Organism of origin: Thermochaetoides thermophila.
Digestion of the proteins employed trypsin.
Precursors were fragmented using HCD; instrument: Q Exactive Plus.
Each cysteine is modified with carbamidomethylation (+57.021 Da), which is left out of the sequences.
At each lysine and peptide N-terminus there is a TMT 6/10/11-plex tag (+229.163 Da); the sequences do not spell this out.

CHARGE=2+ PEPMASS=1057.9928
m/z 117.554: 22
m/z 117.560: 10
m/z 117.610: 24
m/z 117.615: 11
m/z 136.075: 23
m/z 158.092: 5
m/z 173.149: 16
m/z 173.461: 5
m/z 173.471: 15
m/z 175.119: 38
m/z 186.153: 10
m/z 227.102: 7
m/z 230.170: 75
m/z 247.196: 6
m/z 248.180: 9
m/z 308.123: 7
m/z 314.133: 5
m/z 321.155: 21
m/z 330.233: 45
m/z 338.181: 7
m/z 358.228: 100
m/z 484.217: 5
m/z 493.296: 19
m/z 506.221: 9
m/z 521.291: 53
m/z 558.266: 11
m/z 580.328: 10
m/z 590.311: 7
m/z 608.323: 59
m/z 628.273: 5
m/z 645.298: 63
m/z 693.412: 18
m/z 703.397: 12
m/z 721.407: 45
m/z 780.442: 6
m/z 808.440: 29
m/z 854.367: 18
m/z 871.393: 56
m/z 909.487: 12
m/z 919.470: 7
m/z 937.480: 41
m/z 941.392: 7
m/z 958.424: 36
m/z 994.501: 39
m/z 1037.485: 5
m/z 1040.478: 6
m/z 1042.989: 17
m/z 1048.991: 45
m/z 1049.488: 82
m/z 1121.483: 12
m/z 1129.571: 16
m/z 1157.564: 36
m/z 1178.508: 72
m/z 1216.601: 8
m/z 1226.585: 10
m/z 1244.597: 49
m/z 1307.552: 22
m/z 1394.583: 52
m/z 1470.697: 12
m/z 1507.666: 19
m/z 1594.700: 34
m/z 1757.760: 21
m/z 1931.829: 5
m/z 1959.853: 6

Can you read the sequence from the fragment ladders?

The precursor m/z of 1057.9928 at charge 2+ translates to a neutral mass of 2113.971 Da.

The y-ion series, read from the C-terminus, with a start of 19.018 (water plus a proton):
y1 175.119: +156.101 = R
y2 338.181: +163.062 = Y
y4 558.266: +220.085 = possibly G + Y (order not shown)
y5 645.298: +87.032 = S
y7 871.393: +226.095 = possibly E + P (order not shown)
y8 958.424: +87.031 = S
y9 1121.483: +163.059 = Y
y10 1178.508: +57.025 = G
y11 1307.552: +129.044 = E
y12 1394.583: +87.031 = S
y13 1507.666: +113.083 = L/I
y14 1594.700: +87.034 = S
y15 1757.760: +163.060 = Y
Subtracting the last y ion from MH+: 357.22 = Q with the terminal +229.16

b-ion series, N-terminus onward, starting at 1.007 (a proton):
b1 358.228: +357.221 = Q with the terminal +229.16
b2 521.291: +163.063 = Y
b3 608.323: +87.032 = S
b4 721.407: +113.084 = L/I
b5 808.440: +87.033 = S
b6 937.480: +129.040 = E
b7 994.501: +57.021 = G
b8 1157.564: +163.063 = Y
b9 1244.597: +87.033 = S
b11 1470.697: +226.100 = possibly E + P (order not shown)

Together the steps give QYSLSEGYS(226.100 Da)S(220.085 Da)YR, with each open stretch written as its mass. I and L are not distinguished.

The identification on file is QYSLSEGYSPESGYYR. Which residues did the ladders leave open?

Gap 226.100 -> PE (226.095)
Gap 220.085 -> GY (220.085)
Calculated mass 2113.980 Da; observed 2113.971 Da.

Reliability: confident
Fragment ions:
ion	m/z
b1	358.228
precursor-NH3++	1049.488
tag ion	230.170
y10	1178.508
y5	645.298
b3	608.323
y7	871.393
b2	521.291
y12	1394.583
b9	1244.597
precursor-H2O++	1048.991
b4	721.407
a1	330.233
b6	937.480
b7	994.501
y1	175.119
b8	1157.564
y8	958.424
y14	1594.700
b5	808.440
imm. Y	136.075
y11	1307.552
y15	1757.760
y2-NH3	321.155
a2	493.296
y13	1507.666
a4	693.412
y7-NH3	854.367
a8	1129.571
b11	1470.697
y9	1121.483
b4-H2O	703.397
a6	909.487
y4	558.266
b9-H2O	1226.585
a3	580.328
a9	1216.601
b3-H2O	590.311
y8-NH3	941.392
int GYS	308.123
int PE	227.102
y2	338.181
b6-H2O	919.470
a5	780.442
y1-NH3	158.092
y3-NH3	484.217
int SPE	314.133
y5-NH3	628.273